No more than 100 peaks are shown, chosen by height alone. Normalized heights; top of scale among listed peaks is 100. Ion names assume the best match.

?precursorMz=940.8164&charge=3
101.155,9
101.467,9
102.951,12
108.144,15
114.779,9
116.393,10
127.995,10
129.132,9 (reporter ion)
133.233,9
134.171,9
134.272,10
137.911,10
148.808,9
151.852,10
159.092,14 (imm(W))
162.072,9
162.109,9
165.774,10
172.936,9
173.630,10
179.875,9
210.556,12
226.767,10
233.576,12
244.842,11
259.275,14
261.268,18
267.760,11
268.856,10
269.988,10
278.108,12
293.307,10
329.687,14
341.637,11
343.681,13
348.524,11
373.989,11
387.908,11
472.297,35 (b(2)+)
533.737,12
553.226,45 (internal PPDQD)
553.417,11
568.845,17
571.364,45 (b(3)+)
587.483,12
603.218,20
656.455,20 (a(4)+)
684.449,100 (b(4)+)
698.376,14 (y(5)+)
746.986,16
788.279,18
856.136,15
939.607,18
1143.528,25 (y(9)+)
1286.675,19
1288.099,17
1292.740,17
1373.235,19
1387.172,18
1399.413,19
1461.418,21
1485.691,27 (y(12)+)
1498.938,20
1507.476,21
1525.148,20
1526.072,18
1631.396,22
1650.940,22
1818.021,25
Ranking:
* (tmt)-IEVLPPDQDVWGVIC(cam)GDHWSIR - good, 90%
Modifications: a TMT 6/10/11-plex tag on the N-terminus and carbamidomethylation on C15; Monoisotopic mass: 2819.4268 Da; Precursor mass error: +0.2 ppm; Intensity explained: 29%; Bonds covered: 6 of 21; Protein's organism: Mytilus galloprovincialis; Stretches of unproven order: I1-E2, P5-V10, W11-V13, I14-D17, H18-R22

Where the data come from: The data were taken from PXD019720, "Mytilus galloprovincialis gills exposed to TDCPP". Sample source (organism): Mytilus galloprovincialis. The sample: run type: fraction series; material: gills; mixed conditions: control, solvent control (acetone) and TDCPP 10 µg/L at 7 and 28 days; extract: high pH reversed-phase peptide fraction; fraction: fraction 6. The digestion used trypsin. MS instrument: LTQ Orbitrap Elite.